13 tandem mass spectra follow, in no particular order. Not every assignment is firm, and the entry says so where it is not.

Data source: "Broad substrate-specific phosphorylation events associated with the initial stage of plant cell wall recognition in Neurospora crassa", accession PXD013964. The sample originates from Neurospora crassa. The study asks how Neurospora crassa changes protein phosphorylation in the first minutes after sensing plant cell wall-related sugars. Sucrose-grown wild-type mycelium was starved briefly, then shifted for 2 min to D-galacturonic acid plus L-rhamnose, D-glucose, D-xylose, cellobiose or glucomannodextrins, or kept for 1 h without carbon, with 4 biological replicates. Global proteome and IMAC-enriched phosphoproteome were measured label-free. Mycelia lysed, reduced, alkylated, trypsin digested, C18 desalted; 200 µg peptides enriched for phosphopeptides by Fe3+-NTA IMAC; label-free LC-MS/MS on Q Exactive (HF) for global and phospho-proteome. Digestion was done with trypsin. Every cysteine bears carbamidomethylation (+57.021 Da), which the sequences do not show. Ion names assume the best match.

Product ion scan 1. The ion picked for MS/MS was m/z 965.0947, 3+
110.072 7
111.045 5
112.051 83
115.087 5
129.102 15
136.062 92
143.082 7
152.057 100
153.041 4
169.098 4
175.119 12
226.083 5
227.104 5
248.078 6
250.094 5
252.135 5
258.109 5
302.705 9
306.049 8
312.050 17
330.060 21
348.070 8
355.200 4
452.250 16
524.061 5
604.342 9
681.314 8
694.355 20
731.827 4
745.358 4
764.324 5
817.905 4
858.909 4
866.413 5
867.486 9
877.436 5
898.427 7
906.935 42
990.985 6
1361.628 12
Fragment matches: y1 (175.12) | y5 (604.34) | y8 (877.44) | y12 (1361.63) | y12++ (681.31) | y13++ (745.36) | y16++ (906.94) | y18++ (990.99) | b2 (143.08) | b3 (258.11) | y16-NH3++ (898.43) | a2 (115.09) | int PEK (355.20) | int PPEK (452.25)
Best candidate: AADTNGTTT[Phospho]PAPPEKPEEESADKTAER
Reliability: 0.45
Close rivals: AADT[Phospho]NGTTTPAPPEKPEEESADKTAER (confidence 0.15); AADTNGT[Phospho]TTPAPPEKPEEESADKTAER (confidence 0.15); AADTNGTT[Phospho]TPAPPEKPEEESADKTAER (confidence 0.15)
Positional isomers that this scan does not fully resolve.

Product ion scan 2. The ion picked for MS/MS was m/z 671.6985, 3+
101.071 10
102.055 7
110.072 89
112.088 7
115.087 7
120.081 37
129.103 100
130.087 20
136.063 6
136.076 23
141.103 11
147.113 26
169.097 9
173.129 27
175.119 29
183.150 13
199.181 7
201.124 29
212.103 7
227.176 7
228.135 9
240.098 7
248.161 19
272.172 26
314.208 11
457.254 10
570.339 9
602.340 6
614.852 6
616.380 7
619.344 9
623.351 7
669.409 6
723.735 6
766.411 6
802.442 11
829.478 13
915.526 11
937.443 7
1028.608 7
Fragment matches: y1 (147.11) | y2 (248.16) | y5 (619.34) | y7 (829.48) | y1-H2O (129.10) | y1-NH3 (130.09) | b2-H2O (240.10) | a1 (101.07) | E immonium (102.06)
Best candidate: QEISKEELLNPIKQDTK
Reliability: 0.90

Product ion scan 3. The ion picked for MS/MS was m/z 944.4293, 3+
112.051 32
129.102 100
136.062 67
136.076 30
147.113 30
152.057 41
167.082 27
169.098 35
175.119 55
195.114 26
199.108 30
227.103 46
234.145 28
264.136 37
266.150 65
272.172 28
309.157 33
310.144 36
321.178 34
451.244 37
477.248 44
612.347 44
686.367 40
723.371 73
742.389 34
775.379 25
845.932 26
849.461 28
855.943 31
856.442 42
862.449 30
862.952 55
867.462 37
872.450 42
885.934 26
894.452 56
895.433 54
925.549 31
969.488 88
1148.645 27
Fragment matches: y1 (147.11) | y2 (234.15) | y3 (321.18) | y7 (775.38) | y9 (969.49) | y1-H2O (129.10) | y15-H3PO4++ (723.37) | y18-H3PO4++ (855.94) | int PPA (266.15) | int NPP (309.16) | Y immonium (136.08) | y18-H3PO4++ isotope (856.44)
Best candidate: YSDSTNAVANPPAPPAAAS[Phospho]PPPEDISSK
Reliability: 0.90

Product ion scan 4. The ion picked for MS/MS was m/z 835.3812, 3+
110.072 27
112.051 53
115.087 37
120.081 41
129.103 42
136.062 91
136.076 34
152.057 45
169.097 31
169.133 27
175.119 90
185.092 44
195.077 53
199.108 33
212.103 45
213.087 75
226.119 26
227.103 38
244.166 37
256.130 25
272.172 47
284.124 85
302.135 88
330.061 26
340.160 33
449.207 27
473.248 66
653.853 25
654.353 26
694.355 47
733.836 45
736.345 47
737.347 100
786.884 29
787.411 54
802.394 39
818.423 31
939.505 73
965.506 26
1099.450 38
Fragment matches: y1 (175.12) | y4 (473.25) | b3 (302.14) | b4 (449.21) | b2-H2O (213.09) | b3-H2O (284.12) | int PNQ (340.16) | F immonium (120.08)
Best candidate: [Acetyl]-STAFQTTPNQSISVS[Phospho]ATTSPSNR
Reliability: 0.15
Close rivals: [Acetyl]-STAFQTTPNQSISVSAT[Phospho]TSPSNR (confidence 0.10); [Acetyl]-STAFQTTPNQSISVSATTS[Phospho]PSNR (confidence 0.10); [Acetyl]-STAFQTTPNQSIS[Phospho]VSATTSPSNR (confidence 0.10)
Positional isomers that this scan does not fully resolve.

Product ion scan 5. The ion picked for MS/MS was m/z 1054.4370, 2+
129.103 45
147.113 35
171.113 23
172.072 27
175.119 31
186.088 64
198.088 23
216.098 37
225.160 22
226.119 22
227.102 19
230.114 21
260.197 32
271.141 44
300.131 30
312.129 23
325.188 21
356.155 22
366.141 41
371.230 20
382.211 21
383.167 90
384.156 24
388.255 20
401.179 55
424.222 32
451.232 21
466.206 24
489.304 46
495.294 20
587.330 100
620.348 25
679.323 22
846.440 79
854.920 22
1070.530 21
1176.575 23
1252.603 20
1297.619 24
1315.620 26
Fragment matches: y1 (147.11) | y2 (260.20) | y3 (388.26) | y4 (489.30) | y5 (620.35) | y7 (846.44) | b2 (186.09) | b3 (300.13) | b4 (401.18) | y1-H2O (129.10) | y3-NH3 (371.23) | y12-H3PO4 (1315.62) | b4-H2O (383.17) | b4-NH3 (384.16) | int NT-H2O (198.09) | int NT (216.10) | int EP (227.10) | int TQ (230.11)
Best candidate: ANNTIT[Phospho]PSSS[Phospho]EPEMTQIK
Reliability: 0.40
Close rivals: ANNTIT[Phospho]PSS[Phospho]SEPEMTQIK (confidence 0.35); ANNTIT[Phospho]PS[Phospho]SSEPEMTQIK (confidence 0.25)
Positional isomers that this scan does not fully resolve.

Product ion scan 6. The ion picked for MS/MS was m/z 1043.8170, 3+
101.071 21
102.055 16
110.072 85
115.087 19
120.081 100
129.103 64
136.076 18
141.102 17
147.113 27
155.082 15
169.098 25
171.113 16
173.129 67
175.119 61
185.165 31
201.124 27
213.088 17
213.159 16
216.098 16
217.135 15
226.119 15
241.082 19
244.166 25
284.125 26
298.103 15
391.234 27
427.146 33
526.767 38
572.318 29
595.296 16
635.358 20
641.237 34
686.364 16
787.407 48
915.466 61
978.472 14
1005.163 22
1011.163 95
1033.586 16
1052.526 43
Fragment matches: y1 (175.12) | y6 (572.32) | y7 (686.36) | y8 (787.41) | y9 (915.47) | y10 (1052.53) | y10++ (526.77) | y11++ (595.30) | precursor-H3PO4+++ (1011.16) | int PA-CO (141.10) | int PA (169.10) | int SQ (216.10) | Q immonium (101.07) | E immonium (102.06) | H immonium (110.07) | F immonium (120.08)
Best candidate: VFSQTNS[Phospho]PLRPASASTESHHQTNPASAAR
Reliability: 0.40
Close rivals: VFS[Phospho]QTNSPLRPASASTESHHQTNPASAAR (confidence 0.15); VFSQTNSPLRPAS[Phospho]ASTESHHQTNPASAAR (confidence 0.10); VFSQT[Phospho]NSPLRPASASTESHHQTNPASAAR (confidence 0.10)
Positional isomers that this scan does not fully resolve.

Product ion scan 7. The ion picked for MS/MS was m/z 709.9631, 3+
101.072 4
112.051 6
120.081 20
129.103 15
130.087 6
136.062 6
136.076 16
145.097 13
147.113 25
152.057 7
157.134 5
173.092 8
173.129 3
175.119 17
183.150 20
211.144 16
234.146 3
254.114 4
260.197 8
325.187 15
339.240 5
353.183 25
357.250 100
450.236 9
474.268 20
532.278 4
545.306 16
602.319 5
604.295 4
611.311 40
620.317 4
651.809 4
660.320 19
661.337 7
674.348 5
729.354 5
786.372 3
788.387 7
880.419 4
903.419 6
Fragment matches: y1 (175.12) | y4 (474.27) | y5 (545.31) | y6 (674.35) | y7 (788.39) | y8 (903.42) | b2 (173.09) | a2 (145.10) | F immonium (120.08)
Best candidate: TANS[Phospho]SRST[Phospho]LFDNEAPTTR
Reliability: 0.15
Close rivals: TANSS[Phospho]RST[Phospho]LFDNEAPTTR (confidence 0.15); TANS[Phospho]S[Phospho]RSTLFDNEAPTTR (confidence 0.15); TANS[Phospho]SRS[Phospho]TLFDNEAPTTR (confidence 0.15)
Positional isomers that this scan does not fully resolve.

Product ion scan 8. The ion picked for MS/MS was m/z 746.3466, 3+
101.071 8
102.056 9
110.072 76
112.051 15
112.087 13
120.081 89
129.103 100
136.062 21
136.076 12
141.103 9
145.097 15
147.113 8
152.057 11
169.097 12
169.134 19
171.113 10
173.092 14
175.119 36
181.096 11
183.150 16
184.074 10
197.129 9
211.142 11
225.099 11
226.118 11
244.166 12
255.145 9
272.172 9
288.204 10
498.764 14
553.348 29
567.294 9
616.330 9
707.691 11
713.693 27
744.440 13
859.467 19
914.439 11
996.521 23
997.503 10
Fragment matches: y1 (175.12) | y8 (744.44) | y9 (859.47) | y10 (996.52) | y10++ (498.76) | y11++ (567.29) | b2-NH3++ (120.08) | precursor-H3PO4+++ (713.69) | H immonium (110.07) | R-NH3 immonium (112.09)
Best candidate: RVS[Phospho]GSGGGHGTAHHDAVVGSGVR
Reliability: 0.25
Close rivals: RVSGS[Phospho]GGGHGTAHHDAVVGSGVR (confidence 0.20); RVSGSGGGHGT[Phospho]AHHDAVVGSGVR (confidence 0.15)
Positional isomers that this scan does not fully resolve.

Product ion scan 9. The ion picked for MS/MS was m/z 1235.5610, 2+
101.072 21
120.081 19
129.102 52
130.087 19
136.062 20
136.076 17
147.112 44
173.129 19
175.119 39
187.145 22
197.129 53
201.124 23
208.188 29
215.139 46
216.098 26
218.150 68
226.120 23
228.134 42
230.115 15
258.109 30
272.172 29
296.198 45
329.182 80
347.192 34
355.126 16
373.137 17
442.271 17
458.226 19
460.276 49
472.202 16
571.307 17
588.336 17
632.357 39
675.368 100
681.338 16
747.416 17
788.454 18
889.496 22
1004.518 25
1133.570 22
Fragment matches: y1 (147.11) | y2 (218.15) | y3 (347.19) | y4 (460.28) | y5 (588.34) | y6 (675.37) | y7 (788.45) | y8 (889.50) | y9 (1004.52) | y10 (1133.57) | b2 (215.14) | b4 (442.27) | b5 (571.31) | y1-H2O (129.10) | y1-NH3 (130.09) | y2-NH3 (201.12) | y3-H2O (329.18) | b2-H2O (197.13) | b3-H2O (296.20) | a2 (187.15) | int SQ (216.10) | int VQ (228.13) | int QE-CO (230.12) | int QE (258.11) | int QED-H2O (355.13) | int QED (373.14) | int TVQE (458.23) | int VQED (472.20) | Q immonium (101.07)
Best candidate: ITVQEDNLS[Phospho]EQEDTISQLEAK
Reliability: 0.99

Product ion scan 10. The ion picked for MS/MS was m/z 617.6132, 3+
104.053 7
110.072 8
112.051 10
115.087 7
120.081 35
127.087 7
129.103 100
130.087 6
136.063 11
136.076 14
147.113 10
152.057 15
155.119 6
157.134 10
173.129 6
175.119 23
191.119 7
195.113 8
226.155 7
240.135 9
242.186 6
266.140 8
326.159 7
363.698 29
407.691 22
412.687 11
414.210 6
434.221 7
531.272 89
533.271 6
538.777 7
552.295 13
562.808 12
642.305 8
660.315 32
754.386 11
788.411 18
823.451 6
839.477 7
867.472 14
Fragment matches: y1 (175.12) | y4 (434.22) | y5 (531.27) | y5++ (266.14) | y6 (660.32) | y7 (788.41) | y6-H2O (642.31) | b4-H3PO4 (414.21) | M immonium (104.05)
Best candidate: RSTS[Phospho]SAS[Phospho]LLKEPAGMR
Reliability: 0.20
Close rivals: RS[Phospho]TSSAS[Phospho]LLKEPAGMR (confidence 0.15); RSTS[Phospho]S[Phospho]ASLLKEPAGMR (confidence 0.10); RSTSS[Phospho]AS[Phospho]LLKEPAGMR (confidence 0.10)
Positional isomers that this scan does not fully resolve.

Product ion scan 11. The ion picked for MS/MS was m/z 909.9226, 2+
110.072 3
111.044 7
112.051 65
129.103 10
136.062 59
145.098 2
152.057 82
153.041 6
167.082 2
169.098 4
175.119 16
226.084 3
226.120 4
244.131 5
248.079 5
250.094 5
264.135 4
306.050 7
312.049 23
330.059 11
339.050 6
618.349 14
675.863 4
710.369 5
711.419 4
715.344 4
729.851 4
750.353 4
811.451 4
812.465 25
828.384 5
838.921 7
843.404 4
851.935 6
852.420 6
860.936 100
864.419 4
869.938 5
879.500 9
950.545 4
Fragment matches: y1 (175.12) | y7 (711.42) | y9 (879.50) | y10 (950.55) | y12++ (618.35) | y13++ (675.86) | y14-H3PO4++ (710.37) | y14-H2O++ (750.35) | a2 (145.10) | precursor-H3PO4++ (860.94)
Best candidate: TAES[Phospho]DREAPAPAAPVTR
Reliability: 0.80
Close rivals: T[Phospho]AESDREAPAPAAPVTR (confidence 0.10)
Positional isomers that this scan does not fully resolve.

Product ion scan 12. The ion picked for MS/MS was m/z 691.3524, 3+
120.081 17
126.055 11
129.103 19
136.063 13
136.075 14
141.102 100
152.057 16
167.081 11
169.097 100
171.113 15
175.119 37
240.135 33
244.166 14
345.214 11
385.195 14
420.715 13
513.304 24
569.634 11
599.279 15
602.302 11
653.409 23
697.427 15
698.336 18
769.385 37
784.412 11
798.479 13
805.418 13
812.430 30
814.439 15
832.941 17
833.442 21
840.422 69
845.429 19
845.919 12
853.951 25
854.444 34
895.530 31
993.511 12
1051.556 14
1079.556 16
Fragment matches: y3 (345.21) | y9 (993.51) | b5 (599.28) | b7 (769.39) | b7++ (385.20) | b8 (840.42) | b8++ (420.72) | b11 (1079.56) | y1-H2O (129.10) | y5-H3PO4 (513.30) | y7-H3PO4 (697.43) | y8-H3PO4 (798.48) | y9-H3PO4 (895.53) | a8 (812.43) | a11 (1051.56) | int AAP (240.14)
Best candidate: RPSEEVAAPAAPTAIVS[Phospho]PTK
Reliability: 0.90

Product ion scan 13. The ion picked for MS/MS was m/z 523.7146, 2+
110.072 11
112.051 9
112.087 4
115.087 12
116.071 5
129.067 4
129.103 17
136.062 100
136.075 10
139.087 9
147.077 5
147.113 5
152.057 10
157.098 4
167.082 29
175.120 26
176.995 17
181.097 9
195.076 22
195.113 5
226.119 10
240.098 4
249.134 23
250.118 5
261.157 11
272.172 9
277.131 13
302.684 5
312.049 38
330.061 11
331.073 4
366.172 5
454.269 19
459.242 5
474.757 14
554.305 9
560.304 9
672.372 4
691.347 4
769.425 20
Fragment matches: y1 (147.11) | y3 (261.16) | y6 (560.30) | y7 (691.35) | y1-H2O (129.10)
Best candidate: S[Phospho]STMGEIGGK
Reliability: 0.50
Close rivals: SS[Phospho]TMGEIGGK (confidence 0.25); SST[Phospho]MGEIGGK (confidence 0.15)
Positional isomers that this scan does not fully resolve.